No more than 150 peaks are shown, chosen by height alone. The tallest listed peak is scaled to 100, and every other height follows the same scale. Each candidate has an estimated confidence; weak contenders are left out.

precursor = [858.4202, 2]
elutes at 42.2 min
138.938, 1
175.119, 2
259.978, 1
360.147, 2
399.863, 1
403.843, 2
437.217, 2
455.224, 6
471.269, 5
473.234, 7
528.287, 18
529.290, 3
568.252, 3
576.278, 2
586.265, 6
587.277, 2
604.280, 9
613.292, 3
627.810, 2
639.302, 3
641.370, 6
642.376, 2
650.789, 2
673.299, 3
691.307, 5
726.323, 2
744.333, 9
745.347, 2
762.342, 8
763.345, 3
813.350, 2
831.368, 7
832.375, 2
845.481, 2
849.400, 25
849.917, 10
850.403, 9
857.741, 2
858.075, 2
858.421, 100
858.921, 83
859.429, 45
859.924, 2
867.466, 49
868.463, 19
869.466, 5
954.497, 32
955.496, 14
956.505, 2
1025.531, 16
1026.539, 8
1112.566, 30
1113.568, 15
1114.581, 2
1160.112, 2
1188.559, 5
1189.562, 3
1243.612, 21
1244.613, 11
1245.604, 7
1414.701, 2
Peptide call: AGSSGLMSASPELGPAQR 0.99
Modifications: none; Formula: C70H118N22O26S; Error: -2.9 ppm; Protein: 4'-phosphopantetheine phosphatase (PANK4, Q9NVE7); Observed mass: 1714.826 Da
Peak assignments: 175.119 -> y1+, 360.147 -> b5+, 455.224 -> b6-H2O+, 471.269 -> y4+, 473.234 -> b6+, 528.287 -> y5+, 529.290 -> y5+ isotope, 576.278 -> a7+, 586.265 -> b7-H2O+, 604.280 -> b7+, 641.370 -> y6+, 642.376 -> y6+ isotope, 673.299 -> b8-H2O+, 691.307 -> b8+, 744.333 -> b9-H2O+, 762.342 -> b9+, 763.345 -> b9+ isotope, 831.368 -> b10-H2O+, 832.375 -> b10-H2O+ isotope, 858.421 -> parent++, 858.921 -> parent++ isotope, 859.429 -> parent++ 2nd isotope, 859.924 -> parent++ 3rd isotope, 867.466 -> y8+, 868.463 -> y8+ isotope, 869.466 -> y8+ 2nd isotope, 954.497 -> y9+, 955.496 -> y9+ isotope, 956.505 -> y9+ 2nd isotope, 1025.531 -> y10+, 1026.539 -> y10+ isotope, 1112.566 -> y11+, 1113.568 -> y11+ isotope, 1114.581 -> y11+ 2nd isotope, 1188.559 -> b13+, 1189.562 -> b13+ isotope, 1243.612 -> y12+, 1244.613 -> y12+ isotope

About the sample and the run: Derived from Homo sapiens. Fragmentation type: HCD.